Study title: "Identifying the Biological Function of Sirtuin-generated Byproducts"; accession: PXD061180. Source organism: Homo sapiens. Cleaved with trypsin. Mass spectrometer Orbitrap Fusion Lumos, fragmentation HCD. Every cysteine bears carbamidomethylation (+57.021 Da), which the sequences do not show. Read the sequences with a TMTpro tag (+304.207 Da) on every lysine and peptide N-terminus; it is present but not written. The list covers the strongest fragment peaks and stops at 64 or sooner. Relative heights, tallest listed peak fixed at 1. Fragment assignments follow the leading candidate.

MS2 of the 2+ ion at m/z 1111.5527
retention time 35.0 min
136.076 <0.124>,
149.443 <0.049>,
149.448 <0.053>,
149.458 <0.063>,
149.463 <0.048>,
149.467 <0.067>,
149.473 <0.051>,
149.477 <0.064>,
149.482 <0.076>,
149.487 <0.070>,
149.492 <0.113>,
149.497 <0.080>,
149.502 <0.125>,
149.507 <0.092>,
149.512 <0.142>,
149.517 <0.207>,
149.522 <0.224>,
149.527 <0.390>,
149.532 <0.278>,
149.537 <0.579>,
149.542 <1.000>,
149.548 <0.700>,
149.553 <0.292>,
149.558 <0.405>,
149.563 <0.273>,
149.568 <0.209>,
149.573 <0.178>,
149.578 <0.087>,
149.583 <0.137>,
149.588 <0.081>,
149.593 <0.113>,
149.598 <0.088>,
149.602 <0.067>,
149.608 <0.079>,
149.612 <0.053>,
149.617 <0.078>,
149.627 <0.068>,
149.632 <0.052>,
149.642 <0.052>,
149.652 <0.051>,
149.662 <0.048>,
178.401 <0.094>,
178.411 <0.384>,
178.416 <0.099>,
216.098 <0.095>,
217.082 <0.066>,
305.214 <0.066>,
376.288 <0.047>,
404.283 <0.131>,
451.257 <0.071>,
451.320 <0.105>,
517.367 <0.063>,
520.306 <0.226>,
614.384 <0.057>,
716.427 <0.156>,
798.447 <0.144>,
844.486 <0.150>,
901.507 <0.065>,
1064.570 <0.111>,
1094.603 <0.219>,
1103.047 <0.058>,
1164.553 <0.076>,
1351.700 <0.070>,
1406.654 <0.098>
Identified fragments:
* 451.320 = y(1)
* 614.384 = y(2)
* 404.283 = b(1)
* 517.367 = b(2)
* 1164.553 = b(7)
* 1406.654 = b(9)
* 798.447 = y(3)-H2O
* 376.288 = a(1)
* 1103.047 = precursor-NH3(2+)
* 136.076 = imm(Y)
* 305.214 = cleaved tag
Top candidate: VLNEECDQNW[Oxidation]YK (40%); or something else (60%)